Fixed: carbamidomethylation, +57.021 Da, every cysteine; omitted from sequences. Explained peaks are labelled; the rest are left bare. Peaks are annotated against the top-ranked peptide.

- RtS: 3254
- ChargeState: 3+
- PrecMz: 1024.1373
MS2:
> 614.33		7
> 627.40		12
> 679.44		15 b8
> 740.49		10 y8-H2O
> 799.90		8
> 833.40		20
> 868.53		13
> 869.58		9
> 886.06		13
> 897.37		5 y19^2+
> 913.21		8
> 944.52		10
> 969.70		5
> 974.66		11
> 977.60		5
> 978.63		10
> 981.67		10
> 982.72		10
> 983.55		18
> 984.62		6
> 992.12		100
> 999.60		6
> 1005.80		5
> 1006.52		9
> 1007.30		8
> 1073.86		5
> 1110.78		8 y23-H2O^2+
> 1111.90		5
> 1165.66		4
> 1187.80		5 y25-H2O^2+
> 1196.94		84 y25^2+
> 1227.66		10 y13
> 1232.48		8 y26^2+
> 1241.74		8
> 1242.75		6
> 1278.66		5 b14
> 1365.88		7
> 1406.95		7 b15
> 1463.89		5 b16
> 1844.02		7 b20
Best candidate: GLPGP[Oxidation]P[Oxidation]GAPGP[Oxidation]QGFQGPPGEP[Oxidation]GEP[Oxidation]GGSGPMGPR, 10%; or GLPGP[Oxidation]P[Oxidation]GAPGP[Oxidation]QGFQGPPGEPGEP[Oxidation]GGSGPM[Oxidation]GPR, 10%; or GLPGP[Oxidation]P[Oxidation]GAPGP[Oxidation]QGFQGPPGEPGEP[Oxidation]GGSGP[Oxidation]MGPR, 5%; or GLPGP[Oxidation]P[Oxidation]GAPGP[Oxidation]QGFQGPPGEPGEP[Oxidation]GGSGPMGP[Oxidation]R, 5%
Positional isomers that this scan does not fully resolve.
Observed mass: 3069.390 Da

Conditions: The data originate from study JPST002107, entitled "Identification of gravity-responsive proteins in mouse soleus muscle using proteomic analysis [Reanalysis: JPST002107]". Taxon: Mus musculus. Recorded for this sample: strain: C57BL/6J; material: soleus muscle; treatment: hypergravity. The proteins had been digested by trypsin. The experiment used LTQ Orbitrap Elite as its mass spectrometer. The fragment scans are low resolution (about ±0.5 m/z).